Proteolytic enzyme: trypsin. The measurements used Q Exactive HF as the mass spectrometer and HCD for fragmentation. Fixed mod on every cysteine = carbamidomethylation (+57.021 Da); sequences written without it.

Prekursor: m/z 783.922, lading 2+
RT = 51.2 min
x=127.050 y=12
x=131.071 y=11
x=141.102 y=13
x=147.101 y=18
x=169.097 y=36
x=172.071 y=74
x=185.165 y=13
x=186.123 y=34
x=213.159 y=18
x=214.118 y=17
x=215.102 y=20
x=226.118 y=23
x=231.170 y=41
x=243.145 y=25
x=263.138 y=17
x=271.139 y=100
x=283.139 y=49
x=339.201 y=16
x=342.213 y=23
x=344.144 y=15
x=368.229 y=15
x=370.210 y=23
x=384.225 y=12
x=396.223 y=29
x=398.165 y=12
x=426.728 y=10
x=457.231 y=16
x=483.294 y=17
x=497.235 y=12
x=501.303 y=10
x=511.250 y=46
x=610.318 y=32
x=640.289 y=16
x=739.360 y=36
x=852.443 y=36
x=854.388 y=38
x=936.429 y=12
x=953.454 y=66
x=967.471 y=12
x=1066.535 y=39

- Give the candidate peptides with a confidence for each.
  VDPANIDEVIVGNVL [0.99]

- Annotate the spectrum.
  [(213.159, "y2-H2O"), (215.102, "b2"), (231.170, "y2"), (271.139, "int(VGN)"), (283.139, "int(PAN)"), (344.144, "int(DEV)"), (370.210, "int(VGNV)"), (384.225, "y4-H2O"), (396.223, "int(PANI)"), (398.165, "int(DPAN)"), (457.231, "int(IDEV)"), (497.235, "b5"), (501.303, "y5"), (511.250, "int(PANID)"), (610.318, "b6"), (640.289, "int(PANIDE)"), (854.388, "b8"), (936.429, "b9-NH3"), (953.454, "b9"), (1066.535, "b10")]

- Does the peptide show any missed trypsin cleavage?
  None present.

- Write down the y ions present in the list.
  y2 and y5.